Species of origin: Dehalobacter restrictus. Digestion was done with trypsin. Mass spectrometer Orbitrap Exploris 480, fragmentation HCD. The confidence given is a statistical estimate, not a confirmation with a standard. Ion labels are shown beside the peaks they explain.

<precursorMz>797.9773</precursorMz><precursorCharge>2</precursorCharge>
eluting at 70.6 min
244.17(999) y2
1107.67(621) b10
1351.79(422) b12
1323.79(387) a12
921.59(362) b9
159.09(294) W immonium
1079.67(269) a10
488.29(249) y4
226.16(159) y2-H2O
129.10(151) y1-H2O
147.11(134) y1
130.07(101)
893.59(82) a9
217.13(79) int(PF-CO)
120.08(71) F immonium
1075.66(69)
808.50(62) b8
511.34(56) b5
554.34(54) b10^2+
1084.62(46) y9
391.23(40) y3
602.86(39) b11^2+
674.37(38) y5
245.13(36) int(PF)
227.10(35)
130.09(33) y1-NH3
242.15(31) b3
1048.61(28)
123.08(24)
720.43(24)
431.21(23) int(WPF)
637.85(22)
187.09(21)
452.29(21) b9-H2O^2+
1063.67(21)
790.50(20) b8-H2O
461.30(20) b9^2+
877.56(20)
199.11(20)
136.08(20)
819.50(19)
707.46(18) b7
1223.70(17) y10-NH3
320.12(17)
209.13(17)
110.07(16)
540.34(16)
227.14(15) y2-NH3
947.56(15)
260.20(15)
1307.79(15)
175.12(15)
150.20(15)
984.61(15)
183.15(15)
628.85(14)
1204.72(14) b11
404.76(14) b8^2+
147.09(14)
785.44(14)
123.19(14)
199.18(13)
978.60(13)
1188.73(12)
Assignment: AGLIRPVTLWPFPK
ID confidence: 0.99
Close rivals: -
Mods: none
Molecular formula: C79H123N19O16
Theoretical neutral mass: 1593.9395 Da
Explained intensity: 88%
Bond coverage: 9 of 13
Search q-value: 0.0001
Observed mass: 1593.940 Da